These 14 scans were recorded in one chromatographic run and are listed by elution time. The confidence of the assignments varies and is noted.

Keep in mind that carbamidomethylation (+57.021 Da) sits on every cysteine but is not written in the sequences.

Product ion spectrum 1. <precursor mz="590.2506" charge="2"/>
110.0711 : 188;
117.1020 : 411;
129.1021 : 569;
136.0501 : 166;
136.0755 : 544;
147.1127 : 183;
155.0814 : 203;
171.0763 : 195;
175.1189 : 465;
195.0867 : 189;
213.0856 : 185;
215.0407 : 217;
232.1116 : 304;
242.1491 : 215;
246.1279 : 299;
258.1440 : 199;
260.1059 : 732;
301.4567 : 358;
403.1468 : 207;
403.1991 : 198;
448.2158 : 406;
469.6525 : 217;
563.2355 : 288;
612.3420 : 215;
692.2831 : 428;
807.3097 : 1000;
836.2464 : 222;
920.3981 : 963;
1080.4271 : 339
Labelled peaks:
- 175.1189: y1 +R
- 448.2158: y4 +GSE
- 563.2355: y5 +D
- 692.2831: y6 +E
- 807.3097: y7 +D
- 920.3981: y8 +I
- 1080.4271: y9 +C
- 260.1059: b2 +VC
- 232.1116: a2
Possible identities:
1) VCIDEDGSER (prob. 99%)
Bond coverage: 7 of 9
Neutral mass: 1178.487 Da
Stretches of unproven order: G7-E9

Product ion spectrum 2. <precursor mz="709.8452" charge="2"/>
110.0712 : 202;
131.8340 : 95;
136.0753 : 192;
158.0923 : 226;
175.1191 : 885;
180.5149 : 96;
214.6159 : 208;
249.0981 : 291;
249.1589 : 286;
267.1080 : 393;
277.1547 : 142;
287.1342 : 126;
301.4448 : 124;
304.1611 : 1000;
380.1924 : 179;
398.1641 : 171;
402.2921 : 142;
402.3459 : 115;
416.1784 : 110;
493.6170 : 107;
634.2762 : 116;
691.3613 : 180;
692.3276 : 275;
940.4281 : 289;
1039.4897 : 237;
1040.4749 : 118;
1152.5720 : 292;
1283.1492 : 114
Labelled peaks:
- 175.1191: y1 +R
- 940.4281: y8
- 1039.4897: y9 +V
- 1152.5720: y10 +L
- 267.1080: b2 +EH
- 380.1924: b3 +L
- 158.0923: y1-NH3
- 249.0981: b2-H2O
- 110.0712: Imm-H
Possible identities:
1) EHLVSTGFNQMR (prob. 90%)
Bond coverage: 4 of 11
Neutral mass: 1417.676 Da
Stretches of unproven order: E1-H2, S5-M11

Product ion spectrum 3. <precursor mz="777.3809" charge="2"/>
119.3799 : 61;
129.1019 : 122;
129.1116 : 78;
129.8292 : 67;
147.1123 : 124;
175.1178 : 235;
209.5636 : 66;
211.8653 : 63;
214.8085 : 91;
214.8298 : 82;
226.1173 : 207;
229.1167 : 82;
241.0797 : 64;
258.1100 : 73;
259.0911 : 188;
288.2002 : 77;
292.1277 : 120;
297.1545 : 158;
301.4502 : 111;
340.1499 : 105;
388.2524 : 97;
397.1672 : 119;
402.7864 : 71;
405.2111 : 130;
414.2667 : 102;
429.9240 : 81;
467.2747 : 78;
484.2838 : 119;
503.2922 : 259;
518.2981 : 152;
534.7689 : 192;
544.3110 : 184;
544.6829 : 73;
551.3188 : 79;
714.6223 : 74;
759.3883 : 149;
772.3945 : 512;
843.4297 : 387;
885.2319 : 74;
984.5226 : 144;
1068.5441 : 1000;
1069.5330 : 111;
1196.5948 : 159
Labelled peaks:
- 175.1178: y1 +R
- 503.2922: y5
- 772.3945: y8 +PGD
- 843.4297: y9 +A
- 1068.5441: y11 +PQ
- 534.7689: y11++
- 1196.5948: y13 +GA
- 259.0911: b2 +EE
- 241.0797: b2-H2O
- 340.1499: b3-H2O
- 397.1672: b4-H2O
- 226.1173: internal PQ
- 229.1167: internal EV
- 297.1545: internal APQ
- 129.1116: Imm-R
Possible identities:
1) EEVGAPQAPGDGTLGR (prob. 90%)
Bond coverage: 7 of 15
Neutral mass: 1552.747 Da
Stretches of unproven order: G4-A5, P6-Q7, P9-D11, G12-G15

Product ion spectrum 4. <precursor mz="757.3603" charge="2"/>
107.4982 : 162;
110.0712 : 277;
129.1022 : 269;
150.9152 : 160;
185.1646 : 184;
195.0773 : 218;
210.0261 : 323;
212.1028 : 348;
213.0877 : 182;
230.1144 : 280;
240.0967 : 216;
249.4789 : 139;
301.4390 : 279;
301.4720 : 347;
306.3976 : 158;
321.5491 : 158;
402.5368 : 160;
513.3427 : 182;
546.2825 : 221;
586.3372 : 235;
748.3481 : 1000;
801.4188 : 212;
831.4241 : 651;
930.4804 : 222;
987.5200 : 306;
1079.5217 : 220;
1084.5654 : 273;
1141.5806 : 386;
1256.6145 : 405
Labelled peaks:
- 546.2825: y5
- 831.4241: y7 +ER
- 930.4804: y8 +V
- 987.5200: y9 +G
- 1084.5654: y10 +P
- 1141.5806: y11 +G
- 1256.6145: y12 +D
- 240.0967: b2-H2O
- 230.1144: a2
- 748.3481: precursor-H2O++
- 212.1028: internal GPG
Possible identities:
1) QEDGPGVERPSTEL (prob. 99%)
Bond coverage: 7 of 13
Neutral mass: 1512.706 Da
Stretches of unproven order: Q1-E2, E8-R9, P10-L14

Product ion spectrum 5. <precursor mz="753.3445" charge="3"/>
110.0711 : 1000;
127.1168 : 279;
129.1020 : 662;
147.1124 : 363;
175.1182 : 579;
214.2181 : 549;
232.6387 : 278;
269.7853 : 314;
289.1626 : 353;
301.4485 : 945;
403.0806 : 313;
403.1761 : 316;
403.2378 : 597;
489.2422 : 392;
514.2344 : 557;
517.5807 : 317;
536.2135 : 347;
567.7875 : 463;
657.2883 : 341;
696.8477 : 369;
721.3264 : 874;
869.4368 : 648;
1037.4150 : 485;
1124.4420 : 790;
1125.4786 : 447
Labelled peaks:
- 175.1182: y1 +R
- 289.1626: y3 +GG
- 489.2422: y5 +AE
- 721.3264: y7 +TM
- 1037.4150: y10 +NSD
- 1124.4420: y11 +S
- 514.2344: b5
- 869.4368: b8 +IEL
- 567.7875: b10++ +HQ
- 110.0711: Imm-H
Possible identities:
1) (pyro)-QAPPHIELHQSNSDTMAEGGR (prob. 90%)
Bond coverage: 8 of 20
Neutral mass: 2257.012 Da
Stretches of unproven order: Q1-H5, I6-L8, H9-Q10, N12-D14, T15-M16, A17-E18

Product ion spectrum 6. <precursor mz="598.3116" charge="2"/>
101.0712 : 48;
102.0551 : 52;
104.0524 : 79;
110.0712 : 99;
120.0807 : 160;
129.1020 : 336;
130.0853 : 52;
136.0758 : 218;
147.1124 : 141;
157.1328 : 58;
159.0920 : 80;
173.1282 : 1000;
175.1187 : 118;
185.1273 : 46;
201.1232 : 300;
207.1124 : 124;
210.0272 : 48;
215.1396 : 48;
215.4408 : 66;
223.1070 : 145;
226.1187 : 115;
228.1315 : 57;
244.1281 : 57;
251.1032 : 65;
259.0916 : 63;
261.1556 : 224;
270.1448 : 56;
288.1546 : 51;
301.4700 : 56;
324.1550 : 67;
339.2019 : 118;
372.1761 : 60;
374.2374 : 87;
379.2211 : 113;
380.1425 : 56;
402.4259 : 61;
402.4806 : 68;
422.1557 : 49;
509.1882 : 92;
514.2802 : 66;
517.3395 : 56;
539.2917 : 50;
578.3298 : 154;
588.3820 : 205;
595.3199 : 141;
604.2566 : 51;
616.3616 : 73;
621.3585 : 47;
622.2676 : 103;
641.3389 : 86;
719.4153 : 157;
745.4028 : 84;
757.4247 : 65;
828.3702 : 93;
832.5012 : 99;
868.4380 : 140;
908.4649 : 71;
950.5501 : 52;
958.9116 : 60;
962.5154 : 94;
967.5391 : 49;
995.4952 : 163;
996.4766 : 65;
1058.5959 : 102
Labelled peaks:
- 147.1124: y1 +K
- 261.1556: y2 +N
- 374.2374: y3 +I
- 616.3616: y5 +EI
- 745.4028: y6 +E
- 908.4649: y7 +Y
- 995.4952: y8 +S
- 201.1232: b2 +SL
- 288.1546: b3 +S
- 129.1020: y1-H2O
- 130.0853: y1-NH3
- 244.1281: y2-NH3
- 270.1448: b3-H2O
- 173.1282: a2
- 372.1761: internal EEI
- 380.1425: internal SYE
- 422.1557: internal YEE
- 509.1882: internal SYEE
- 102.0551: Imm-E
- 136.0758: Imm-Y
Possible identities:
1) SLSYEEIINK (prob. 99%)
Bond coverage: 7 of 9
Neutral mass: 1194.609 Da
Stretches of unproven order: S1-L2, E6-I7
Probable second peptide in the scan: KAPQLTPPELMALTRK (3+), giving y4 517.3395, y5 588.3820, y6 719.4153, y7 832.5012, y9 1058.5959

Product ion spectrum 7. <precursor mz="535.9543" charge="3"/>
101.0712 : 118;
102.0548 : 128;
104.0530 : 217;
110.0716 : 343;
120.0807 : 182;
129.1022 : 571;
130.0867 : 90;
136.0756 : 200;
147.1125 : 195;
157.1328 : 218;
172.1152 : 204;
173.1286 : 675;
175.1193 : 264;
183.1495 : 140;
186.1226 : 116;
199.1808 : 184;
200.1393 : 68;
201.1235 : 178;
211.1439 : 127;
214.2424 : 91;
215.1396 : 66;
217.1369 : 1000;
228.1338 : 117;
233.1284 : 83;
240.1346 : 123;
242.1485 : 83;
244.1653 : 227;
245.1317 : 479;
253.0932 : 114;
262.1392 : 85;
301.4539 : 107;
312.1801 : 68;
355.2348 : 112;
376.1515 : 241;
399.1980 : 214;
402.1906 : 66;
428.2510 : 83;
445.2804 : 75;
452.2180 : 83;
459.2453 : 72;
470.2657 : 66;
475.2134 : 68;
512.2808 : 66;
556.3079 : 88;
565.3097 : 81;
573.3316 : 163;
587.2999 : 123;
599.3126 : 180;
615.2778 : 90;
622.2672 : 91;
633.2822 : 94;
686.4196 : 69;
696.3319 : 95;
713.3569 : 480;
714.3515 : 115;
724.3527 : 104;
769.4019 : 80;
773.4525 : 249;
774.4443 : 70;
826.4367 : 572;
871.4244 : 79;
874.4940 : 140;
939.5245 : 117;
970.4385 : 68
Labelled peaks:
- 147.1125: y1 +K
- 445.2804: y4 +NAL
- 573.3316: y5 +Q
- 686.4196: y6 +L
- 773.4525: y7 +S
- 874.4940: y8 +T
- 633.2822: b5
- 129.1022: y1-H2O
- 130.0867: y1-NH3
- 428.2510: y4-NH3
- 556.3079: y5-NH3
- 240.1346: b2-H2O
- 615.2778: b5-H2O
- 714.3515: b6-H2O
- 102.0548: a1
- 101.0712: Imm-Q
- 136.0756: Imm-Y
Possible identities:
1) EKPYDVTSLQNALK (prob. 99%)
Bond coverage: 7 of 13
Neutral mass: 1604.841 Da
Stretches of unproven order: E1-D5, N11-L13

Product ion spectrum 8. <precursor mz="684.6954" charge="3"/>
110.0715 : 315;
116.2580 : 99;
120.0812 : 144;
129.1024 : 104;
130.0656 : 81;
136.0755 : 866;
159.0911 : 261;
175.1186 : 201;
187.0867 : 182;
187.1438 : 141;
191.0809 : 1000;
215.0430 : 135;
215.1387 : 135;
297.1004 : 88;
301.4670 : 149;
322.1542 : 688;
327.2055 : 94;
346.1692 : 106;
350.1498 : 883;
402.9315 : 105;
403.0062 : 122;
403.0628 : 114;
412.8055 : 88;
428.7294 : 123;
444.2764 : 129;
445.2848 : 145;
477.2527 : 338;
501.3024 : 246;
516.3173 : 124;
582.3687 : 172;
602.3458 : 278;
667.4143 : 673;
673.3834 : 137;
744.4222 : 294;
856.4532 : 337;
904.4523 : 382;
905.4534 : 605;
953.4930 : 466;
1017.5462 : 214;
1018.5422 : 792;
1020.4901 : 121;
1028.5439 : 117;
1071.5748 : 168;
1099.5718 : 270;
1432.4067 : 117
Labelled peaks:
- 175.1186: y1 +R
- 516.3173: y4 +LLD
- 953.4930: y8
- 477.2527: y8++
- 215.1387: b2 +TL
- 856.4532: b8
- 428.7294: b8++
- 1028.5439: b10 +TA
- 1099.5718: b11 +A
- 187.1438: a2
- 1071.5748: a11
Possible identities:
1) TLLDRDAATAAPPQDLLDR (prob. 90%)
Bond coverage: 6 of 18
Neutral mass: 2051.064 Da
Stretches of unproven order: T1-L2, L3-A8, T9-A10, P12-D15, L16-D18
Probable second peptide in the scan: YWLCAATGPSIK (2+), giving b2 350.1498, y5 501.3024, y6 602.3458, y7 673.3834, y8 744.4222, y9 904.4523

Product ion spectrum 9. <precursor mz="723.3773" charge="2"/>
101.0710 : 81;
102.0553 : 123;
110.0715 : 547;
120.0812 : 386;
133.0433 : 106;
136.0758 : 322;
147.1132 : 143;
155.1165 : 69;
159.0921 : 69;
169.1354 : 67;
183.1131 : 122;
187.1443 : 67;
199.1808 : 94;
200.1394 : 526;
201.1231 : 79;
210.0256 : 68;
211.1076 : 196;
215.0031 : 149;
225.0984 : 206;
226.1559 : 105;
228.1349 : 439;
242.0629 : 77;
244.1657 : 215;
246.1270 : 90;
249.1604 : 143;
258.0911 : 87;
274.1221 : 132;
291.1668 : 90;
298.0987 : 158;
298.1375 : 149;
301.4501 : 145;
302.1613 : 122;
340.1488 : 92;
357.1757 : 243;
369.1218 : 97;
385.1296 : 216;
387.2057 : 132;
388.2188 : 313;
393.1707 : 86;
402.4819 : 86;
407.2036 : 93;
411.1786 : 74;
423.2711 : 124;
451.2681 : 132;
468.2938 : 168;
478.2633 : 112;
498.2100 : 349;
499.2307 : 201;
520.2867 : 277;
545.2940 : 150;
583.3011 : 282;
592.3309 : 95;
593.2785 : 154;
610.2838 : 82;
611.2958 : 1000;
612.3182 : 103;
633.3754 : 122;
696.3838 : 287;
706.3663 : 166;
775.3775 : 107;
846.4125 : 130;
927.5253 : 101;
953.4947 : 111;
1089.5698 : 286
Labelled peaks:
- 147.1132: y1 +K
- 244.1657: y2 +P
- 478.2633: y4 +YA
- 1089.5698: y9
- 545.2940: y9++
- 228.1349: b2 +NL
- 357.1757: b3 +E
- 226.1559: y2-H2O
- 211.1076: b2-NH3
- 340.1488: b3-NH3
- 200.1394: a2
- 499.2307: internal PCLQ
- 612.3182: internal PCLQI
- 775.3775: internal PCLQIY
- 101.0710: Imm-Q
- 102.0553: Imm-E
- 133.0433: Imm-C(cam)
- 136.0758: Imm-Y
Possible identities:
1) NLEPCLQIYAPK (prob. 90%)
Bond coverage: 5 of 11
Neutral mass: 1444.740 Da
Stretches of unproven order: N1-L2, P4-I8, Y9-A10

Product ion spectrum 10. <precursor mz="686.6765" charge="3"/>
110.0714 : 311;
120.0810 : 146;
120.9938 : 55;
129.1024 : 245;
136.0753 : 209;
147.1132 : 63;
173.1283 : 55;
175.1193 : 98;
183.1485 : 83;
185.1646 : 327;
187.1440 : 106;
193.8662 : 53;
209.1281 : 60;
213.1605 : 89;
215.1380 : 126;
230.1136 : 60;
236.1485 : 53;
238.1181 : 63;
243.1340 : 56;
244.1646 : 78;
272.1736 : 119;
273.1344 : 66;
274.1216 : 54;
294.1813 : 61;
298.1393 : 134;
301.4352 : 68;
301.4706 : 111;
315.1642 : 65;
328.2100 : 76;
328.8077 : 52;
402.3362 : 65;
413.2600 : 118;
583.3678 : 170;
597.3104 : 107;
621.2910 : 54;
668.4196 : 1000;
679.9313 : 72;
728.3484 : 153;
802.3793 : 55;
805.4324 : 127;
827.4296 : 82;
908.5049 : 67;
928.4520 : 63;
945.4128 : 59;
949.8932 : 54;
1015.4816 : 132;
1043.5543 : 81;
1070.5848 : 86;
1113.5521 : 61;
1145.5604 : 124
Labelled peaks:
- 175.1193: y1 +R
- 597.3104: y5
- 728.3484: y6 +M
- 827.4296: y7 +V
- 928.4520: y8 +T
- 1015.4816: y9 +S
- 274.1216: b2 +LC
- 802.3793: b7
- 110.0714: Imm-H
Possible identities:
1) LCTQLEGLQSTVMGHVER (prob. 90%)
Bond coverage: 8 of 17
Neutral mass: 2057.008 Da
Stretches of unproven order: L1-C2, T3-G7, L8-Q9, G14-E17

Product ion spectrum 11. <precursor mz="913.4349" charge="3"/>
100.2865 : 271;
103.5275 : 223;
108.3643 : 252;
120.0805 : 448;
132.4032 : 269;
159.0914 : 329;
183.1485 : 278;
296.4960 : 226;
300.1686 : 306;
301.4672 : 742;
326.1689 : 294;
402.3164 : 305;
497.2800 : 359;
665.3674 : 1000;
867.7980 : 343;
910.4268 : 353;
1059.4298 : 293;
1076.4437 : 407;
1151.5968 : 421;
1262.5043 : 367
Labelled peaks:
- 497.2800: y4
- 665.3674: y6 +PA
- 1151.5968: y12
- 1076.4437: b9
- 1262.5043: b10 +W
- 1059.4298: b9-NH3
- 326.1689: internal PID
- 120.0805: Imm-F
- 159.0914: Imm-W
Possible identities:
1) QNTHFSTMEWPIDGGTSLAPAPPQR (prob. 60%)
2) something else (prob. 40%)
Neutral mass: 2737.283 Da

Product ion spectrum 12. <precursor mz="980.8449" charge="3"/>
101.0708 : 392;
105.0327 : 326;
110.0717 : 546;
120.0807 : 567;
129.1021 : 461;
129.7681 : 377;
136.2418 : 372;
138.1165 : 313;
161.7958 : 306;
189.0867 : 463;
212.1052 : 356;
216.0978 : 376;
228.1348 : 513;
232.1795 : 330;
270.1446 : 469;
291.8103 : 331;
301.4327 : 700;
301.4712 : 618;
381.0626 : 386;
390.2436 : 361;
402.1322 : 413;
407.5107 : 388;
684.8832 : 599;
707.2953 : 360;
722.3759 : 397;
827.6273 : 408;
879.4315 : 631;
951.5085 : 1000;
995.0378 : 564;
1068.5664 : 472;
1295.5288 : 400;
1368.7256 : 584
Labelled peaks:
- 1368.7256: y13
- 684.8832: y13++
- 951.5085: y18++
- 995.0378: y19++ +S
- 1068.5664: y20++ +F
- 189.0867: b2 +TS
- 129.1021: y1-H2O
- 270.1446: b3-H2O
- 101.0708: Imm-Q
- 110.0717: Imm-H
- 120.0807: Imm-F
Possible identities:
1) TSVQFQNFSPTVVHPGDLQAQLAVQTK (prob. 60%)
2) something else (prob. 40%)
Neutral mass: 2939.513 Da

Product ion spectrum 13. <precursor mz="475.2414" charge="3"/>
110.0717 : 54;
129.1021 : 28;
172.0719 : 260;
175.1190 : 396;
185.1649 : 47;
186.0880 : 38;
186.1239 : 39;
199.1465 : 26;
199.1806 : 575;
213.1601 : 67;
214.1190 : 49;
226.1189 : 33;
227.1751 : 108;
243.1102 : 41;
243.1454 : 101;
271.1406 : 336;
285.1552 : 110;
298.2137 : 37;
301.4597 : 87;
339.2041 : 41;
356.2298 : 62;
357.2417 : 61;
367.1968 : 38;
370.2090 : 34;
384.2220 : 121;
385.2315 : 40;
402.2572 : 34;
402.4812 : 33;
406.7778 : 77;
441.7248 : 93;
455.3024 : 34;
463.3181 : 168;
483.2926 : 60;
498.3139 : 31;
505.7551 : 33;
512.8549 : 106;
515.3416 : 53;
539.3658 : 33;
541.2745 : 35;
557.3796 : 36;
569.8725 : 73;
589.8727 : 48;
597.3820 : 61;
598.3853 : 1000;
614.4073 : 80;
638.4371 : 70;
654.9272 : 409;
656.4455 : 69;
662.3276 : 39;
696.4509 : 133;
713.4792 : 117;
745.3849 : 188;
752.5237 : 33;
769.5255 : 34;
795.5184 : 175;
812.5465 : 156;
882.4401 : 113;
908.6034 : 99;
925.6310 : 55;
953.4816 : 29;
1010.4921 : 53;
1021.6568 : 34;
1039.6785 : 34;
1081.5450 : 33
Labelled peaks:
- 175.1190: y1 +R
- 745.3849: y7
- 882.4401: y8 +H
- 441.7248: y8++
- 953.4816: y9 +A
- 1010.4921: y10 +G
- 505.7551: y10++
- 1081.5450: y11 +A
- 662.3276: y14++ +GGQ
- 214.1190: b3 +VGG
- 541.2745: b7
- 129.1021: a2
- 186.1239: a3
- 110.0717: Imm-H
Possible identities:
1) VGGQAGAHGAEALER isolated at M+1 (prob. 90%)
Bond coverage: 8 of 14
Neutral mass: 1422.702 Da (M+1 peak)
Stretches of unproven order: G9-E14
Probable second peptide in the scan: LLGNVIVVVLARR (3+), giving b2 227.1751, y3 402.2572, y4 515.3416, y5 614.4073, y6 713.4792, y7 812.5465, y8 925.6310

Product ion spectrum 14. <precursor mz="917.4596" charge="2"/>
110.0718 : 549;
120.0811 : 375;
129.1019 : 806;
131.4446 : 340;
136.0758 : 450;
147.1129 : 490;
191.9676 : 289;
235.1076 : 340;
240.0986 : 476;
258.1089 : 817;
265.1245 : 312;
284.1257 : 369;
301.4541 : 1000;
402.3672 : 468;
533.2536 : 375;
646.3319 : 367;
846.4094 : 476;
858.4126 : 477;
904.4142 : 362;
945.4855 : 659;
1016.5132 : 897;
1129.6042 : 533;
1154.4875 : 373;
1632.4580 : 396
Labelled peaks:
- 147.1129: y1 +K
- 533.2536: y4 +EQE
- 646.3319: y5 +L
- 846.4094: y7 +EA
- 945.4855: y8 +V
- 1016.5132: y9 +A
- 1129.6042: y10 +L
- 129.1019: y1-H2O
- 284.1257: b3-H2O
- 120.0811: Imm-F
Possible identities:
1) ATEQFQLAVEALEQEK (prob. 90%)
Bond coverage: 7 of 15
Neutral mass: 1832.905 Da
Stretches of unproven order: A1-Q6, E10-A11, E13-E15

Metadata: Origin (species): Sus scrofa domesticus. Protein cleavage by trypsin. For these measurements the instrument was Q Exactive HF and fragmentation was done by HCD.